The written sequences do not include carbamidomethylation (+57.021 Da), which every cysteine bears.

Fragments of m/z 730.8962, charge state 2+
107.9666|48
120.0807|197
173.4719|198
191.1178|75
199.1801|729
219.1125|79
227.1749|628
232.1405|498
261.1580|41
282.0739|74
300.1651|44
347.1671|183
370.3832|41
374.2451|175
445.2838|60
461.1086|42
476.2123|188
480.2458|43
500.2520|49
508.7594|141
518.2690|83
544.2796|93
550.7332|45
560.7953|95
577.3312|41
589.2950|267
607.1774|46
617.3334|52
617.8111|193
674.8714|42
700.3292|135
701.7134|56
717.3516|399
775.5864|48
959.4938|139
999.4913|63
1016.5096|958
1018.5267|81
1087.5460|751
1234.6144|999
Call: LIFAGK[GG]QLEDGR - very strong, 99%
Mods: a diglycine remnant of ubiquitin on K6
Chemical formula: C64H105N19O20
Precursor error: -0.3 ppm
Cleavages seen: 9 of 11
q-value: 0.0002
Measured neutral mass: 1459.778 Da
Identified fragments:
ion	m/z
F immonium	120.0807
internal FA-CO	191.1178
a2	199.1801
internal FA	219.1125
b2	227.1749
y2	232.1405
internal IF	261.1580
internal GK[GG]	300.1651
y3	347.1671
b3	374.2451
b4	445.2838
y4	476.2123
y7²⁺	480.2458
y8-NH3²⁺	500.2520
y8²⁺	508.7594
internal FAGK[GG]	518.2690
y9²⁺	544.2796
y5	589.2950
y10²⁺	617.8111
y6-NH3	700.3292
y6	717.3516
y7	959.4938
y8-NH3	999.4913
y8	1016.5096
y9	1087.5460
y10	1234.6144

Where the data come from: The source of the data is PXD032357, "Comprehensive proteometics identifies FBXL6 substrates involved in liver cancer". This sample is of Mus musculus origin. The sample: material: liver tissue; health: tumour-adjacent tissue. The proteins were cleaved with trypsin. How were the spectra acquired? On Orbitrap Fusion, using HCD.